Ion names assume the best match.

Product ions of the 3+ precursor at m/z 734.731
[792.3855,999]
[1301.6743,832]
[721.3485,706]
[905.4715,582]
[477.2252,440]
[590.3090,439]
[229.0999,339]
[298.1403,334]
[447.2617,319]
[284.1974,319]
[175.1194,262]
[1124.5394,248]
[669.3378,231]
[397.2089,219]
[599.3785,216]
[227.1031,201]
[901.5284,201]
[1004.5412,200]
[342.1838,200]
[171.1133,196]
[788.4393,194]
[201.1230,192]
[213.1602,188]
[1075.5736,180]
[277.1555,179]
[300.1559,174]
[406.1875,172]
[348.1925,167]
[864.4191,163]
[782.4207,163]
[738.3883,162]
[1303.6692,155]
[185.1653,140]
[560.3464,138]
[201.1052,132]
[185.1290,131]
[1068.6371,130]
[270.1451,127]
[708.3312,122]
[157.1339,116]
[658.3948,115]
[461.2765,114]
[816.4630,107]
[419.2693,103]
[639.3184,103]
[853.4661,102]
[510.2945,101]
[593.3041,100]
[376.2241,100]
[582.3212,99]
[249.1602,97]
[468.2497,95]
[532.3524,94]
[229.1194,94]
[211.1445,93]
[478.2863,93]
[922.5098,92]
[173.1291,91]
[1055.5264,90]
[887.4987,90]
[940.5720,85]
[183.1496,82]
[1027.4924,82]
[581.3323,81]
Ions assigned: 175.1194 y1 +R, 406.1875 y3 +C[Carbamidomethyl]A, 477.2252 y4 +A, 590.3090 y5 +L, 721.3485 y6 +M, 792.3855 y7 +A, 905.4715 y8 +I, 1004.5412 y9 +V, 1075.5736 y10 +A, 1301.6743 y12 +PE, 171.1133 b2 +VA, 284.1974 b3 +I, 447.2617 b4 +Y, 560.3464 b5 +L, 788.4393 b7 +PM, 901.5284 b8 +I, 419.2693 a4, 532.3524 a5, 157.1339 internal AI-CO, 183.1496 internal LP-CO, 185.1290 internal AI, 185.1653 internal VI-CO, 201.1052 internal PM-CO, 211.1445 internal LP, 213.1602 internal VI, 227.1031 internal PE, 229.0999 internal PM, 249.1602 internal IY-CO, 277.1555 internal IY, 298.1403 internal PEA, 300.1559 internal EAV, 342.1838 internal LPM, 348.1925 internal AIY, 397.2089 internal PEAV, 461.2765 internal AIYL, 510.2945 internal PEAVI, 581.3323 internal PEAVIA, 639.3184 internal PMIPEA
What it could be:
* VAIYLPMIPEAVIAMLAC[Carbamidomethyl]AR: 0.99
PTMs: carbamidomethylation on C18
Matched intensity: 74%
Protein match: Acetyl-coenzyme A synthetase (acsA2, A0ABY3Z215)
Protein positions: 153-172
Neutral mass: 2201.171 Da

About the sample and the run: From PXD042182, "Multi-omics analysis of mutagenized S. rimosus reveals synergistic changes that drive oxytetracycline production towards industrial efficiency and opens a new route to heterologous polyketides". Species sampled: Streptomyces rimosus subsp. rimosus. Recorded for this sample: material: cells. Digested with trypsin. Measured on Q Exactive HF. Multiply charged fragments may be listed at their singly charged m/z, since the data were charge-deconvoluted.